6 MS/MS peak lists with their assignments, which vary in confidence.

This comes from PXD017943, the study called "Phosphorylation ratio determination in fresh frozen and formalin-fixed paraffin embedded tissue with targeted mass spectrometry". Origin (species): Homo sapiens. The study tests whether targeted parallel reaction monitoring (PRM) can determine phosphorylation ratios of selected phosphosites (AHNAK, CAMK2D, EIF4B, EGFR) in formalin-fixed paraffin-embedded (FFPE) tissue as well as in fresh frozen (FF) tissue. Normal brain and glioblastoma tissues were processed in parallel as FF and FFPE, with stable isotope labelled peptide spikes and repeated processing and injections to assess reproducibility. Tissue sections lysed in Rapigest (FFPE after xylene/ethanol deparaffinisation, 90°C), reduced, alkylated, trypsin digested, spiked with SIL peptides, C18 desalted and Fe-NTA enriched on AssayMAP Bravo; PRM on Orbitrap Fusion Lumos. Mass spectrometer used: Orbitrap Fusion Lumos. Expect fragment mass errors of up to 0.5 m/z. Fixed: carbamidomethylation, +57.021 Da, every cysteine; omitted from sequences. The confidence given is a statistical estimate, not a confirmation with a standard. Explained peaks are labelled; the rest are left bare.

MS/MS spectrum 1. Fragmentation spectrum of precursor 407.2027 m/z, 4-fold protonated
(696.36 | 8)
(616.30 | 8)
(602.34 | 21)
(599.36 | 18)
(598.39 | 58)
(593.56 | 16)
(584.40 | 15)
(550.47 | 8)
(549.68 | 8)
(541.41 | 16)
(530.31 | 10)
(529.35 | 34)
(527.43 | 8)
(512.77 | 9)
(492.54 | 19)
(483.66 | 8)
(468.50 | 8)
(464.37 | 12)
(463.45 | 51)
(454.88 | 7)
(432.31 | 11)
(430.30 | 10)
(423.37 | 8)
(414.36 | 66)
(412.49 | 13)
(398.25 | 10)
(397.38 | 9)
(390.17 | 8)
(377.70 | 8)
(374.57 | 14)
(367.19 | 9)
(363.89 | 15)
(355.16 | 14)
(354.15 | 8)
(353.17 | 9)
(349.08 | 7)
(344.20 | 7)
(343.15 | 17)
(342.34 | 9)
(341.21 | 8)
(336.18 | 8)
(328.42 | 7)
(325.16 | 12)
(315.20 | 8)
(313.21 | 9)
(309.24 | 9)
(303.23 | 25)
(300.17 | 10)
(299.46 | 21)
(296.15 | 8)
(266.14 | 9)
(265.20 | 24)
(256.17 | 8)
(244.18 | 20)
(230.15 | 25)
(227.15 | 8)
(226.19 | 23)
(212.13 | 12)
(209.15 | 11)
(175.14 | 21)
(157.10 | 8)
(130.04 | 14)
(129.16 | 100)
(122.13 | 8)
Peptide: unidentified

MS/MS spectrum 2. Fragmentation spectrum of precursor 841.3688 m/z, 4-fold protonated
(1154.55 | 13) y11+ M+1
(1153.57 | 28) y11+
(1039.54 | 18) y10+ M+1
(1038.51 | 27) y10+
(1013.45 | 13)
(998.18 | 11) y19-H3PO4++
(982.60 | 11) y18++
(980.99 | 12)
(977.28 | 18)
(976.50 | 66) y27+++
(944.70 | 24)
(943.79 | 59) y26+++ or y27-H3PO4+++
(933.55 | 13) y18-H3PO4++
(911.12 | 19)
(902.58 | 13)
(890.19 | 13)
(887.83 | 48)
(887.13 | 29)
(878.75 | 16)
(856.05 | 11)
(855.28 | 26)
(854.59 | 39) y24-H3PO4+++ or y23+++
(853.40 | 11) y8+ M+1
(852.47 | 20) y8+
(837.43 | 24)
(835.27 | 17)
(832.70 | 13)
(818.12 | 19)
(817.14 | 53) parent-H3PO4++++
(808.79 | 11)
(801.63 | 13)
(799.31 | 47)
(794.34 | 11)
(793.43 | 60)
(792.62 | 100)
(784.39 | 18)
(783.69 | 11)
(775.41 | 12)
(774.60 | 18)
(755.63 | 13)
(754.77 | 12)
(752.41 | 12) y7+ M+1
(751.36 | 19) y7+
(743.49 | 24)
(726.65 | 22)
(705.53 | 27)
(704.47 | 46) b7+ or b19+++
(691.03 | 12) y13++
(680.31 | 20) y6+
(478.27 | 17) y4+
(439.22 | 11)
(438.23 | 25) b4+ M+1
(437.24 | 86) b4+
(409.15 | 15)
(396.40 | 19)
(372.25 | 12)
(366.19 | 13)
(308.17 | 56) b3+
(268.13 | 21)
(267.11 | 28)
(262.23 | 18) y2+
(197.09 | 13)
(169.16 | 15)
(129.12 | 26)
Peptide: VAHEPVAPPEDKESES(ph)EAKVDGETASDSESR (low); alternatively VAHEPVAPPEDKES(ph)ESEAKVDGETASDSESR (low)

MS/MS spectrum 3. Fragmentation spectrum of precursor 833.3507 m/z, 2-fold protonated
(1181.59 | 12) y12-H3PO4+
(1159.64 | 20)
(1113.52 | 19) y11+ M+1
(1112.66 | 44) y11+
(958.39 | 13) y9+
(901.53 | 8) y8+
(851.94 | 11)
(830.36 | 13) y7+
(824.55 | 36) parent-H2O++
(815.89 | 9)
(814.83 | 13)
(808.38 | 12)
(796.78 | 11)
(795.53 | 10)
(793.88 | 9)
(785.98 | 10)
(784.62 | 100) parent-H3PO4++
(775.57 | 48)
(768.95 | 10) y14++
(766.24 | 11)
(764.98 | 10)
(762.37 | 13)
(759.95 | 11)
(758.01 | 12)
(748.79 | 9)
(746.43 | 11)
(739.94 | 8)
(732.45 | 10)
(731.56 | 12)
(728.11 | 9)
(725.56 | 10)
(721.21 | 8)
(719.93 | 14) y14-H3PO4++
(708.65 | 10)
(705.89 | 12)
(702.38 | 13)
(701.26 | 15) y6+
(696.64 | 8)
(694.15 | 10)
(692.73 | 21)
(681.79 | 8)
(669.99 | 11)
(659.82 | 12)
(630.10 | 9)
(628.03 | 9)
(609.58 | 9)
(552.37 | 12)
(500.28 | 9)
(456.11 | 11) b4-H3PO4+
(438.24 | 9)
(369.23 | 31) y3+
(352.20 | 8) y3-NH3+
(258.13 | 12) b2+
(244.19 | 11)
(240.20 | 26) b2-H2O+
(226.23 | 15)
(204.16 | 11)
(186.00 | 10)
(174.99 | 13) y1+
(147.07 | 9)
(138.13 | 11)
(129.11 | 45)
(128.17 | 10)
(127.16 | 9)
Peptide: EKES(ph)PGGAEACTPPR (high)

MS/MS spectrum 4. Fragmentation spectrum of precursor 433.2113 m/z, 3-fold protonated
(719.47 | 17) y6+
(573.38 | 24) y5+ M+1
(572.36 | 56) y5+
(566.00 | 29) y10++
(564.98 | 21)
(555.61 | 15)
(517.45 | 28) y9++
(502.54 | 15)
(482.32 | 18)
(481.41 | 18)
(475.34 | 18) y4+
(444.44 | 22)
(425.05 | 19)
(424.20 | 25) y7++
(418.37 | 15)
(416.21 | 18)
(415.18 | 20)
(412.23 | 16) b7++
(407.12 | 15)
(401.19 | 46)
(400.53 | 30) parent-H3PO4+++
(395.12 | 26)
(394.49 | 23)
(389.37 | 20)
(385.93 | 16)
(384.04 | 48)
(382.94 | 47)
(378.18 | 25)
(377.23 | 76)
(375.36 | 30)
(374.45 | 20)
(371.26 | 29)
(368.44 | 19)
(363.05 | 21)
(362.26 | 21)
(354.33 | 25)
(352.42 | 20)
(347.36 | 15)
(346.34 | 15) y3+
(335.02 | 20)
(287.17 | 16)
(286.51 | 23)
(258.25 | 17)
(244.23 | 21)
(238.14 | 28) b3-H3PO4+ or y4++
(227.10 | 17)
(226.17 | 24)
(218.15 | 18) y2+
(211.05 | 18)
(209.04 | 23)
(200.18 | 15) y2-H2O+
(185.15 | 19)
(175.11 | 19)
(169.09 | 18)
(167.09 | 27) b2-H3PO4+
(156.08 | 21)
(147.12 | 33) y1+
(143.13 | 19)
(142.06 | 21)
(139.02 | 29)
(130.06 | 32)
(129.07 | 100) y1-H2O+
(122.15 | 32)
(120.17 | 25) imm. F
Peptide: S(ph)PADKFPEKAK (high)

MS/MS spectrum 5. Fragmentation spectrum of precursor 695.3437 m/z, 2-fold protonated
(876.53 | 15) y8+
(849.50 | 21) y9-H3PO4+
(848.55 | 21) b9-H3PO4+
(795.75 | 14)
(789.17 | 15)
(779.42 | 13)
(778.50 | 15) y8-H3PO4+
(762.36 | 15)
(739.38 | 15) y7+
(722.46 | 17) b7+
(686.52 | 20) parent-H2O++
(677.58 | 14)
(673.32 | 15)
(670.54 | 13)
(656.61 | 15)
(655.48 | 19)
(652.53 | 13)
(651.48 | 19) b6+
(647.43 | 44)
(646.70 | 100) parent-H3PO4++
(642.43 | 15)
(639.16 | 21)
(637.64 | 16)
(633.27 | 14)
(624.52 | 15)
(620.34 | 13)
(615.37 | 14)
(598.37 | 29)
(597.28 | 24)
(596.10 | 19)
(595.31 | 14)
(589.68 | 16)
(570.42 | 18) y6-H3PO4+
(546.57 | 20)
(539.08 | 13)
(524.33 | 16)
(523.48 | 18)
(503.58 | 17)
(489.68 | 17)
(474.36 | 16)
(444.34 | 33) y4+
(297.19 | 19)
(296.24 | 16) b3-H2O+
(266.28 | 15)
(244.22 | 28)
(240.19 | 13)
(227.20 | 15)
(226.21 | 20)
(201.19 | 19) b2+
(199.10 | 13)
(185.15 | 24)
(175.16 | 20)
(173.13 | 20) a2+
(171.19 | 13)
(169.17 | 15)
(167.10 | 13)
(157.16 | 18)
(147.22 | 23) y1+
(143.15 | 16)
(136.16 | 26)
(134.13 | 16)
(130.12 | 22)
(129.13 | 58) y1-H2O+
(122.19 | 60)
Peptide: LSLEAHAGS(ph)PSLK (fairly high)

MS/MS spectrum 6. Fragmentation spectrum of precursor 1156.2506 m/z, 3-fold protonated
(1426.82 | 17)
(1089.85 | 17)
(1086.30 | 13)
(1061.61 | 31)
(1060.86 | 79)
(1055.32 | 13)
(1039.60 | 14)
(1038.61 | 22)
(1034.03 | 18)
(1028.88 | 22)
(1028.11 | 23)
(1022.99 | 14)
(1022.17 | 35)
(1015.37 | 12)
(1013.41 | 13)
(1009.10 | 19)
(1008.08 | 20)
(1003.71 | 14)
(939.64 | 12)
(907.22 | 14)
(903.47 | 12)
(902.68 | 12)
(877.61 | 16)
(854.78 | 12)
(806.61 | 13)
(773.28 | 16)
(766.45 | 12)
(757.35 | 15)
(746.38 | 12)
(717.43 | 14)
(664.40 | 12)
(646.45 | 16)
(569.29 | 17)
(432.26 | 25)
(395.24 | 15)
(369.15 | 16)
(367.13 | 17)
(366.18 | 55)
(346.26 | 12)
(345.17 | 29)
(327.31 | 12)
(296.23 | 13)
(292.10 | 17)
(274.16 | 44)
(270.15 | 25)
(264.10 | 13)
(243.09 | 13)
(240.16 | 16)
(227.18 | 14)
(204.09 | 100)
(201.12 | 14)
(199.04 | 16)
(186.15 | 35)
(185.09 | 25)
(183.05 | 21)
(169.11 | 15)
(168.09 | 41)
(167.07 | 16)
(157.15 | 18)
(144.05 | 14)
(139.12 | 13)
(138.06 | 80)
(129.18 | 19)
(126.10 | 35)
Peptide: unidentified